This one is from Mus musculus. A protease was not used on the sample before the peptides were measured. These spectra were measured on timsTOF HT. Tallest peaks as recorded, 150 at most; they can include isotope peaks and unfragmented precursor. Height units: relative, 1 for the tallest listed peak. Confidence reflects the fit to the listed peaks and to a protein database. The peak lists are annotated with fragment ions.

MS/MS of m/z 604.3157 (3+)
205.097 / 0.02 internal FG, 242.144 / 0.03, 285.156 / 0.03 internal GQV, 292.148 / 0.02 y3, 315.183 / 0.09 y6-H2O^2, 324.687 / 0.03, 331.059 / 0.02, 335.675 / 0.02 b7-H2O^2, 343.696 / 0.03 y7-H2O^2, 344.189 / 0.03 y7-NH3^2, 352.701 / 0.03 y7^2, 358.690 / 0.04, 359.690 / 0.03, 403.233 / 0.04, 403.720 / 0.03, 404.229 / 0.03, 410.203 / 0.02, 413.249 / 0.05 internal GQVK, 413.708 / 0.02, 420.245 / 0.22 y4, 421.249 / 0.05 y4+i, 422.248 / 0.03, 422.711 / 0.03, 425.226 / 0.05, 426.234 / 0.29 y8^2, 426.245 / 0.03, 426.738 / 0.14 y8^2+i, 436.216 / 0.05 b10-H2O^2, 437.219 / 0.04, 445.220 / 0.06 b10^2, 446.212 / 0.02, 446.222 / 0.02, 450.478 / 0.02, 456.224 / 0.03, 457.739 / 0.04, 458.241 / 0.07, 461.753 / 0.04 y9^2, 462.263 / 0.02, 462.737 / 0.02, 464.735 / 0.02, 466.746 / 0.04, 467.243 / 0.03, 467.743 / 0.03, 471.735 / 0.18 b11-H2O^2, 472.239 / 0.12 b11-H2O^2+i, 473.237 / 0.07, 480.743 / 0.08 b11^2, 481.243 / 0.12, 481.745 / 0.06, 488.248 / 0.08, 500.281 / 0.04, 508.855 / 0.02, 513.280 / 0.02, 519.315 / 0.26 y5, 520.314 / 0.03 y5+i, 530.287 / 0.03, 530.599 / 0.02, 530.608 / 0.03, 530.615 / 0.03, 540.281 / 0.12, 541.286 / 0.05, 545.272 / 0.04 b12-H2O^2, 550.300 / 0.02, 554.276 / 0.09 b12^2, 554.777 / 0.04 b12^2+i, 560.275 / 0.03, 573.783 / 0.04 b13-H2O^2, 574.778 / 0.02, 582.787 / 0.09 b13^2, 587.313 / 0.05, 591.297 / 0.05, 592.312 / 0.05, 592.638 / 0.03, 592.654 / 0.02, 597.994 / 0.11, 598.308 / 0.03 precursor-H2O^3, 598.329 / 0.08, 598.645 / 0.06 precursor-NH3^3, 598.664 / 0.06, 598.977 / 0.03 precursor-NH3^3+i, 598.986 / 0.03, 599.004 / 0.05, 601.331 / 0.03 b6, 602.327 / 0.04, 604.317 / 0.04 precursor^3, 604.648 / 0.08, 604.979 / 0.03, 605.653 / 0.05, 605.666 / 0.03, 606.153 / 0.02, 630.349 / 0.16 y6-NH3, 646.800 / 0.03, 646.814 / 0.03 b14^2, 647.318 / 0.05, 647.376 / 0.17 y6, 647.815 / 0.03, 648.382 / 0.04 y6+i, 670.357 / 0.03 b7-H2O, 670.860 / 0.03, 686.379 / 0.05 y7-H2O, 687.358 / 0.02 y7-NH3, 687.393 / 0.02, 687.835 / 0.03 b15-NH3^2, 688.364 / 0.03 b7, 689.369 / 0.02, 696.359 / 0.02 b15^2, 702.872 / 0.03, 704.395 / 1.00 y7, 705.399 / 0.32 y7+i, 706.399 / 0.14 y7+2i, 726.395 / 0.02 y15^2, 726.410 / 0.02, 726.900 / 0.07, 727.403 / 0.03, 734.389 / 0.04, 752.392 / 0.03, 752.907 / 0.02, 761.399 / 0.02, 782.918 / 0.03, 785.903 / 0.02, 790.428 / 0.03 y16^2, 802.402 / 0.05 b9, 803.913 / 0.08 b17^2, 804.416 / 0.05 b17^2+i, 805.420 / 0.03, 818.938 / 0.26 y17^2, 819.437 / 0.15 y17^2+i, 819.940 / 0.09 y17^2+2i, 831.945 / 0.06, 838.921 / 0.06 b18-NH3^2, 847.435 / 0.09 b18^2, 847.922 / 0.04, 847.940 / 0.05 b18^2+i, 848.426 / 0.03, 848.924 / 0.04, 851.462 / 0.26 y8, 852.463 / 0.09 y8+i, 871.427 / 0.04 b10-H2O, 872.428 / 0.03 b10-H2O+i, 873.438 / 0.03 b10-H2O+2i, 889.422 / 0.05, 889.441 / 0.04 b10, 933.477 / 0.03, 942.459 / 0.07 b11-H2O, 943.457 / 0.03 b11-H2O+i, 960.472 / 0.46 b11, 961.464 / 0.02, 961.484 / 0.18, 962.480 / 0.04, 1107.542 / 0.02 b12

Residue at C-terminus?
Valine, i.e. V.

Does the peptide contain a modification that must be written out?
Nope.

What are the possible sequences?
1. SSGQLKSGGSAFGQVKSSV: 99%

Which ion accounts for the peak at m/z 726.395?
At m/z 726.395: y15^2, corresponding to the last 15 residues (LKSGGSAFGQVKSSV), charge 2+.

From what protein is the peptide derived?
Svs2 protein (Semg1, Q3B802), residues 120 to 138; it is shared, with other genes numbering 1.